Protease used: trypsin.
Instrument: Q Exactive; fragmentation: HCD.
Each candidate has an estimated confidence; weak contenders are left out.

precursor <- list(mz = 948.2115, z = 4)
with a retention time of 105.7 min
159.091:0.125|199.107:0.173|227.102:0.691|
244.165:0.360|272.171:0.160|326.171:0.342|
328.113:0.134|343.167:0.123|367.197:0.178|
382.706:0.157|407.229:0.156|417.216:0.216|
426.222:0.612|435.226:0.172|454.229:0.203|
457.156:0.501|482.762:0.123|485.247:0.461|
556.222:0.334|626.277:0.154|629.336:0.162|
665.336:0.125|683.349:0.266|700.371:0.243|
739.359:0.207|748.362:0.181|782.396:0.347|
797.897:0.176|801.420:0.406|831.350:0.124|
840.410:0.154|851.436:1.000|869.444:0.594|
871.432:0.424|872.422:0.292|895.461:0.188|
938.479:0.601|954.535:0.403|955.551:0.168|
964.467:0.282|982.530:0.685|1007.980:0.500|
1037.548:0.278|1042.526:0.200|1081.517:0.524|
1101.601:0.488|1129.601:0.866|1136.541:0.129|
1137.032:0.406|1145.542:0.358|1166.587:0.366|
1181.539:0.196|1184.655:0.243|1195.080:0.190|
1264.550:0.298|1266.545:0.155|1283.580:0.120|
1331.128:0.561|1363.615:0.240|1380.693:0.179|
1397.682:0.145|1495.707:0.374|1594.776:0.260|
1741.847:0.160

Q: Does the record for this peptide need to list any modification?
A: Negative.

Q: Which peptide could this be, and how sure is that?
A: TCVVVDISKDDPEVQFSWFVDDVEVHTAQTQPR
How sure: 0.99

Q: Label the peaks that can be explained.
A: 272.17 is y(2) +PR | 629.34 is y(5) +QTQ | 700.37 is y(6) +A | 801.42 is y(7) +T | 938.48 is y(8) +H | 1037.55 is y(9) +V | 1166.59 is y(10) +E | 1380.69 is y(12) +DV | 1495.71 is y(13) +D | 748.36 is y(13)^2 | 1594.78 is y(14) +V | 797.90 is y(14)^2 | 1741.85 is y(15) +F | 871.43 is y(15)^2 | 964.47 is y(16)^2 +W | 1007.98 is y(17)^2 +S | 1081.52 is y(18)^2 +F | 1145.54 is y(19)^2 +Q | 1195.08 is y(20)^2 +V | 872.42 is y(22)^3 +PE | 683.35 is y(6)-17 | 739.36 is y(13)-18^2 | 1136.54 is y(19)-18^2 | 1137.03 is y(19)-17^2 | 1042.53 is b(10)-18 | 326.17 is PEV internal | 328.11 is DDP internal | 454.23 is PEVQ internal | 457.16 is DDPE internal | 159.09 is immonium W

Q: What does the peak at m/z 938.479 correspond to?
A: That peak, m/z 938.479, is y(8): the last 8 residues (HTAQTQPR), charge 1+.

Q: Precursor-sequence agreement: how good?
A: The theoretical m/z is 948.2071, which gives an error of +4.7 ppm.

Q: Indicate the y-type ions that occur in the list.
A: y2, y5, y6, y7, y8, y9, y10, y12, y13, y14, y15, y16, y17, y18, y19, y20 and y22.